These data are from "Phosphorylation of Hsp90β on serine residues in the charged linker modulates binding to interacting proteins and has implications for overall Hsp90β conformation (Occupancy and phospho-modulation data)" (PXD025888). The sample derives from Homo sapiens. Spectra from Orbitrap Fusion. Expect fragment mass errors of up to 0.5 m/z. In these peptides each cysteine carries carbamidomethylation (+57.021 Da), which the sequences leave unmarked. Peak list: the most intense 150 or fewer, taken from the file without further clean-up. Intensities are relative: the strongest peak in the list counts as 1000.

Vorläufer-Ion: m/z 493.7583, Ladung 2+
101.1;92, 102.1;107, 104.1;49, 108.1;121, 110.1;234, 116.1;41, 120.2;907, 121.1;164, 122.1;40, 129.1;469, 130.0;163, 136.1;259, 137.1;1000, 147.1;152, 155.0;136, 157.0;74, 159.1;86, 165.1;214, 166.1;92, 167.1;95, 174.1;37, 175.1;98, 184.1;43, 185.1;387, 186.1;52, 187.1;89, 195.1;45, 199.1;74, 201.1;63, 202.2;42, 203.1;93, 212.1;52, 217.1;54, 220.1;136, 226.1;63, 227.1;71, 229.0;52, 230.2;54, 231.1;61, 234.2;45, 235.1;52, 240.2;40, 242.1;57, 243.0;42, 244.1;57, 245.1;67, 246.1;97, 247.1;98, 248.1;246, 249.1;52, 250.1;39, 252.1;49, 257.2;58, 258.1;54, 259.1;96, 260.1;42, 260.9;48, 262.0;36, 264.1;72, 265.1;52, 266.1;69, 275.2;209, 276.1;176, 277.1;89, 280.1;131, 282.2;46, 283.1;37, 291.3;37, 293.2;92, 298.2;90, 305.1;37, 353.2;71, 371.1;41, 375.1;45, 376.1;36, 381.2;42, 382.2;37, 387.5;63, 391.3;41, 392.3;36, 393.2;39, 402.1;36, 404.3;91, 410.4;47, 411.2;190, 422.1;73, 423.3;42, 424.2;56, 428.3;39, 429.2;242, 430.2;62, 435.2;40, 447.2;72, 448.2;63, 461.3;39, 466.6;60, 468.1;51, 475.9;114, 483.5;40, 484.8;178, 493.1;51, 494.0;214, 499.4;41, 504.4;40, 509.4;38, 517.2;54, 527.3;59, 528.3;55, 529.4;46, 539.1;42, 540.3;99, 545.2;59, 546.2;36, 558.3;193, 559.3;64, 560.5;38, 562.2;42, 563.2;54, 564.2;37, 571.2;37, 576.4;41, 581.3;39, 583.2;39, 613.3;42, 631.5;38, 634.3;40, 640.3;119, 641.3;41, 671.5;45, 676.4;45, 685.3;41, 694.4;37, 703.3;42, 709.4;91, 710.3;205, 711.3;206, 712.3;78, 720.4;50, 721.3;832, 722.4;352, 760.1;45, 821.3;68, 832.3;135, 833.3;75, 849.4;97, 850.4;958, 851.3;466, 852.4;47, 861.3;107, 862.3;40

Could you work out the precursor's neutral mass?
The calculation (m/z − 1.00728) × 2 returns 985.502 Da.

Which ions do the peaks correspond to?
185.1: y1 +R(+10), 298.2: y2 +L, 721.3: y5 +YEM, 850.4: y6 +E, 266.1: b2 +K(+8)E, 167.1: y1-H2O, 703.3: y5-H2O, 832.3: y6-H2O, 248.1: b2-H2O, 411.2: b3-H2O or y3-H2O, 429.2: b3 or y3, 540.3: y4-H2O or b4-H2O, 558.3: y4 or b4, 484.8: precursor-H2O 2+, 104.1: immonium M, 136.1: immonium Y, 722.4: y5 M+1, 851.3: y6 M+1

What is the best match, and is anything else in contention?
K(+8)EYEMLR(+10)
Posterior probability: 0.99

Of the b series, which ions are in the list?
b2.